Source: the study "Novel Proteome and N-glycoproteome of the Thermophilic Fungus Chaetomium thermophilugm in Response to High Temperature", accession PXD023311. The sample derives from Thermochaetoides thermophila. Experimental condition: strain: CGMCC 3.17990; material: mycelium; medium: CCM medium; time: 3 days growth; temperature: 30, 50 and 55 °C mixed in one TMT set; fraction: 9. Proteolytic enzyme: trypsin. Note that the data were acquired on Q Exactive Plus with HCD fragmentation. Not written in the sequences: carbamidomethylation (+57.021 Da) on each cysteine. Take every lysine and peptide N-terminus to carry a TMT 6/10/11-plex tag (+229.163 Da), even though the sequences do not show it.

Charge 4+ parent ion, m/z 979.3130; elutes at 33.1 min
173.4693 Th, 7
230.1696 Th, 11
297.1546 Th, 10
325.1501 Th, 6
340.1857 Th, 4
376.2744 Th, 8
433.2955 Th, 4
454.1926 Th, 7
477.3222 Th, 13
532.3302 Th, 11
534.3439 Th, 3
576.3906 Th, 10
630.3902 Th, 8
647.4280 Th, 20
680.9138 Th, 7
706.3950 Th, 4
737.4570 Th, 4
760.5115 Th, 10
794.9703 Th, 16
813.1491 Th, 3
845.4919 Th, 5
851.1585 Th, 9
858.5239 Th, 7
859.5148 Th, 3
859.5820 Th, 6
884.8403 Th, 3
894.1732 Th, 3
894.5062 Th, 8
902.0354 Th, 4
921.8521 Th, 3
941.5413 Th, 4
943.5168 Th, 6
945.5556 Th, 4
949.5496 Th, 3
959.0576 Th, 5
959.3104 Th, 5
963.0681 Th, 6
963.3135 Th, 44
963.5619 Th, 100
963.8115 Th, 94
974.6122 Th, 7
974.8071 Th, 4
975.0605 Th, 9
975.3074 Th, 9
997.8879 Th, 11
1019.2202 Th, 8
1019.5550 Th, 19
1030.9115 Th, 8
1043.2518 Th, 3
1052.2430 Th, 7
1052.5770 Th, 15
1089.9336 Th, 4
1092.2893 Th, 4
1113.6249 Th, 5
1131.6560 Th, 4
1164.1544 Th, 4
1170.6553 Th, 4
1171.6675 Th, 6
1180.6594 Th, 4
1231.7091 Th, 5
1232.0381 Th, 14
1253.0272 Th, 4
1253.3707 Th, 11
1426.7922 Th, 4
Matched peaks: intact tag at 230.1696 | y1 at 376.2744 | y2 at 477.3222 | b5++ at 532.3302 | y3 at 576.3906 | b7++ at 630.3902 | y4 at 647.4280 | b8++ at 680.9138 | b4 at 706.3950 | b9++ at 737.4570 | y5 at 760.5115 | b10++ at 794.9703 | b11++ at 845.4919 | b16+++ at 851.1585 | y6 at 859.5820 | b17+++ at 894.1732 | b17+++ M+1 at 894.5062 | b12++ at 902.0354 | p-CH4SO++++ at 963.3135 | p-CH4SO++++ M+1 at 963.5619 | p-CH4SO++++ M+2 at 963.8115 | y7 at 974.6122 | p-H2O++++ at 974.8071 | p-NH3++++ at 975.0605 | p-NH3++++ M+1 at 975.3074 | b20+++ at 1019.2202 | b20+++ M+1 at 1019.5550 | b21+++ at 1052.2430 | b21+++ M+1 at 1052.5770 | b22+++ at 1089.9336 | b23+++ at 1113.6249
Putative IDs:
1. SLFEKPVTIDTIFEKDEM[+15.9949]IDVIAVTK (almost certain)
PTMs: oxidation on M18
Formula: C168[13C]16H301N33[15N]4O52S
Precursor mass error: +1.1 ppm
Backbone bonds with an ion: 17 of 25
Source protein: Large ribosomal subunit protein uL3 (CTHT_0004490, G0RXW1)
Position in protein: 198-223
Organism: Chaetomium thermophilum
Precursor neutral mass: 3913.223 Da
Stretches of unproven order: S1-E4, P6-V7, F13-D16, M18-I19